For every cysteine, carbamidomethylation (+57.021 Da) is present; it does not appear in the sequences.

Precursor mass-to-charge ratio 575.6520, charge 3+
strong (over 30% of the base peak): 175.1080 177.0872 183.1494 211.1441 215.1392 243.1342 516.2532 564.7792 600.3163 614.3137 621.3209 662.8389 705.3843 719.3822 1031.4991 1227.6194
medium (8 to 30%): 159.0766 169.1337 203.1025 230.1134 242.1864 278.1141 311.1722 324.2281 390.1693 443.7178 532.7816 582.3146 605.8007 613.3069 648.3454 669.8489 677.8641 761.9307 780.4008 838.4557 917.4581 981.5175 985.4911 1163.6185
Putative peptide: LEM(+15.99)YKVHNPVPLIVG - very strong
Chemical formula: C80H129N19O21S | Precursor mass error: +0.6 ppm | Intensity explained: 63% | Bonds covered: 10 of 14 | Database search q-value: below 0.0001 | Protein: Integrin alpha-X (Itgax, Q9QXH4) | Species: Mus musculus
Matched peaks: y2 (175.11); b2 (243.13); b3 (390.17); b6 (780.40); b7 (917.46); b8 (1031.50); b8++ (516.25); b9++ (564.78); b10 (1227.62); b10++ (614.31); b11++ (662.84); b12++ (719.38); b10-CH4SO (1163.62); b10-NH3++ (605.80); a2 (215.14); internal PL-CO (183.15); internal PL (211.14); internal NPV (311.17); internal PLI (324.23)

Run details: No protease was used to prepare these peptides. Data were collected on Q Exactive.